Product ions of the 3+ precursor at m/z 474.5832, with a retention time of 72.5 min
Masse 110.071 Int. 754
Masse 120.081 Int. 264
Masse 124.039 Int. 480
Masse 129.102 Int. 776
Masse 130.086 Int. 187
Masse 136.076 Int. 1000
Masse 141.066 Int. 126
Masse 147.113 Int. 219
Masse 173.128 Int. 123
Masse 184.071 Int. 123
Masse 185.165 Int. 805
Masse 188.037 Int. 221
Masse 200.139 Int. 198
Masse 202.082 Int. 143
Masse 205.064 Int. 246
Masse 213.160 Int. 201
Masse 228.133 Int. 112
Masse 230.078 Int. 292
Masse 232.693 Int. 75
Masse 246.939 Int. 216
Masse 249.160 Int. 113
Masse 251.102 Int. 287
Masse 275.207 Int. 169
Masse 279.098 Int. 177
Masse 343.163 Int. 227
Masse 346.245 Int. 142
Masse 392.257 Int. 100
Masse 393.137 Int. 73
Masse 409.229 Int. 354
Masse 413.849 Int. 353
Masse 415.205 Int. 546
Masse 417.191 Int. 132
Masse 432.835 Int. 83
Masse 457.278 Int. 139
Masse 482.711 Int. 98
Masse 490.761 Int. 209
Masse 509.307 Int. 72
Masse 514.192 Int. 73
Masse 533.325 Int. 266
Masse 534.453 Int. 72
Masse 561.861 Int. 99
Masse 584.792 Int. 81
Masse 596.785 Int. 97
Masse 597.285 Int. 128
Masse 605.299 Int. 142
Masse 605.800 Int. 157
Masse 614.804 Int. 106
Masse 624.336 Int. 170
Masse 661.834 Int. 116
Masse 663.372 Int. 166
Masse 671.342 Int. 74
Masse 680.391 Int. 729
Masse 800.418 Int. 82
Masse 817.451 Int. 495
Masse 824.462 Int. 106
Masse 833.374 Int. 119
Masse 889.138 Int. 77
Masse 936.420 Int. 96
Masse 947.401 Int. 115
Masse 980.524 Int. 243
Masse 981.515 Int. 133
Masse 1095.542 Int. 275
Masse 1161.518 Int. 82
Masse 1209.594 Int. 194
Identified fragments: imm. H 110.071, imm. F 120.081, y1-H2O 129.102, y1-NH3 130.086, imm. Y 136.076, y1 147.113, a2 185.165, internal IN-CO 200.139, internal ND-CO 202.082, b2 213.160, internal IN 228.133, internal ND 230.078, internal DY-CO 251.102, internal DY 279.098, internal IND 343.163, y6^2 409.229, y7^2 490.761, y4 533.325, y9-NH3^2 596.785, y9-NH3^2 M+1 597.285, b5 605.299, y10^2 661.834, y5-NH3 663.372, y5 680.391, y6-NH3 800.418, y6 817.451, y8 1095.542, y9 1209.594
Peptide candidates:
* VINDYHFRMVK (0.99)
Modified residues: none; Elemental formula: C65H100N18O16S; Mass error: -0.5 ppm; Cleavages seen: 8 of 10; Protein match: Gamma-interferon-inducible protein 16 (IFI16, Q16666); Residues: 16-26; Organism: Homo sapiens; Precursor neutral mass: 1420.728 Da

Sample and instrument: Sample organism: Homo sapiens. Conditions of this sample: material: peripheral blood mononuclear cells; clinical group: acute myeloid leukemia; extract: HLA-bound peptides (immunoprecipitation). Sample preparation did not include digestion with a protease. Fragment ions were generated by HCD.